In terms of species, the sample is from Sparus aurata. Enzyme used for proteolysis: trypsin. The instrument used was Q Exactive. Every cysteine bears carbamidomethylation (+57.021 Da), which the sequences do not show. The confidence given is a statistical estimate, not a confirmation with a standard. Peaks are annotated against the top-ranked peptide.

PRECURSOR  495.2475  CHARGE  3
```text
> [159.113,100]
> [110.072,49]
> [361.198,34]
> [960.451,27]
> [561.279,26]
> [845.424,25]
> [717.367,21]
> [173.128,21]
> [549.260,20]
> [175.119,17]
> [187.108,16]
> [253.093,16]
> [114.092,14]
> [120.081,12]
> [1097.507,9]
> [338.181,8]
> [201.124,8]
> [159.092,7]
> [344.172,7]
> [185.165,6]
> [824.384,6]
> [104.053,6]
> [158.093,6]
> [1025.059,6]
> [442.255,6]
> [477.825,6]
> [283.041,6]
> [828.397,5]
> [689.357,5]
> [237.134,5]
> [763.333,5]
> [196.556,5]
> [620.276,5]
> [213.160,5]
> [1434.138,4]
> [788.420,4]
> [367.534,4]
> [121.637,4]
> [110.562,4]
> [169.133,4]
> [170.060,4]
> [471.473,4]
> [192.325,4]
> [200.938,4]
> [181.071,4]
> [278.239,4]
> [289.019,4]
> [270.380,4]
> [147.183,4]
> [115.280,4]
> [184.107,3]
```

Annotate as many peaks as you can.
110.072 [imm(H)], 158.093 [y1-NH3], 159.092 [imm(W)], 159.113 [a2], 173.128 [internal VT-CO], 175.119 [y1], 187.108 [b2], 201.124 [internal VT], 237.134 [internal VH], 253.093 [internal HD], 338.181 [internal TVH], 344.172 [y2-NH3], 361.198 [y2], 549.260 [y9^2], 561.279 [y4], 717.367 [y6], 824.384 [b8], 828.397 [y7-NH3], 845.424 [y7], 960.451 [y8], 1097.507 [y9]

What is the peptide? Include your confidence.
SVTVHDQGVAEWR
Assignment confidence: 0.99
Next best: nothing close

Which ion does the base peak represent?
m/z 159.113 is a2: the first 2 residues (SV), charge 1+, minus CO.

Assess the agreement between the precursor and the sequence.
Calculated m/z: 495.2478; error: -0.6 ppm.

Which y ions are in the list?
y1, y2, y4, y6, y7, y8 and y9.